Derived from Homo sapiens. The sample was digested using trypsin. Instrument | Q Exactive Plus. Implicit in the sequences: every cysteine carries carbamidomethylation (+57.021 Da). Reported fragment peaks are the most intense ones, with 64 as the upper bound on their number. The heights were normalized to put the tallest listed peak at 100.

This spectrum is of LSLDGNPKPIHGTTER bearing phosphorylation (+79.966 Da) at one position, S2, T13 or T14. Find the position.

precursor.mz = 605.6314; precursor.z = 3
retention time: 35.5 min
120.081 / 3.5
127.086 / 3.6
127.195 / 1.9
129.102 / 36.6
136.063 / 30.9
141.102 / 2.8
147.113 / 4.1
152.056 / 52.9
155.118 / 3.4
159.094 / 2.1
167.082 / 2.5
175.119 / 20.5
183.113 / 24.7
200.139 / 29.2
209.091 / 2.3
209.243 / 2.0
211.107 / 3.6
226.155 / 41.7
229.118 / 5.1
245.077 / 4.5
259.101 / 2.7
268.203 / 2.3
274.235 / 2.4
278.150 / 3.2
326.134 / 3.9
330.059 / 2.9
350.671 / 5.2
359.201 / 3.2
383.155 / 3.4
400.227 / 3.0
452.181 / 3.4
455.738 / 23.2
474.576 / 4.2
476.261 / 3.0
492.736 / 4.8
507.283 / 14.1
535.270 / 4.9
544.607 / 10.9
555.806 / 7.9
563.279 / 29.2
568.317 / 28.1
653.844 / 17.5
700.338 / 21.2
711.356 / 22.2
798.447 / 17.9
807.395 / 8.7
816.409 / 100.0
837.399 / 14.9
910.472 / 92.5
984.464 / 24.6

S2 is the site: LS[Phospho]LDGNPKPIHGTTER. On the basis of y5 at 563.279, y10 2+ at 568.317 and y8 at 910.472, the site that fits is S2, not T13. Supporting ion data: y5 at 563.279, y10 2+ at 568.317 and y8 at 910.472. Fit: S2, not T14.

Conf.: secure
Fragment ions: y1 (175.119); b2-H3PO4 (183.113); int PK (226.155); int LD (229.118); y6 2+ (350.671); y8 2+ (455.738); y13 3+ (474.576); b9-H2O 2+ (492.736); y5 (563.279); y10 2+ (568.317); y12 2+ (653.844); y6 (700.338); y13 2+ (711.356); y8 (910.472); b9-H2O (984.464)